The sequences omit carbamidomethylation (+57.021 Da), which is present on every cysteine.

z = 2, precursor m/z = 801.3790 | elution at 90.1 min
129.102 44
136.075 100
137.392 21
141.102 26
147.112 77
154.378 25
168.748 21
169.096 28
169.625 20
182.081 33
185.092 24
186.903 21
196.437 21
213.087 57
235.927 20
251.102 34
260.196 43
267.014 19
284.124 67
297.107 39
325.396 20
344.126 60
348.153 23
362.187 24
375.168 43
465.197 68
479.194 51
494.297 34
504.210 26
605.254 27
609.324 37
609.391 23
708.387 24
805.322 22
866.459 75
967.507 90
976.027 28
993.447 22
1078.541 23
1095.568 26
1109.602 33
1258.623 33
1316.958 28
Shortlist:
1) MPDYQTSAVDAYLK	99%
Molecular formula: C71H108N16O24S; Intensity explained: 52%; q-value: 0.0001; Protein match: Tripeptidyl-peptidase 1 (TPP1, A0A671XNG4); Location: 427-440; Residues whose order the peaks leave open: M1-D3, S7-A8, A11-Y12
Labelled peaks: 129.102 [y1-H2O], 136.075 [imm. Y], 147.112 [y1], 185.092 [int PD-CO], 213.087 [int PD], 260.196 [y2], 344.126 [b3], 494.297 [y4], 504.210 [int PDYQ], 605.254 [int PDYQT], 609.324 [y5], 708.387 [y6], 805.322 [b7-H2O], 866.459 [y8], 967.507 [y9], 1078.541 [y10-NH3], 1095.568 [y10], 1258.623 [y11]

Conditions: The sample was prepared from Sparus aurata. Protease for the digest: trypsin. The measurements were made on Q Exactive.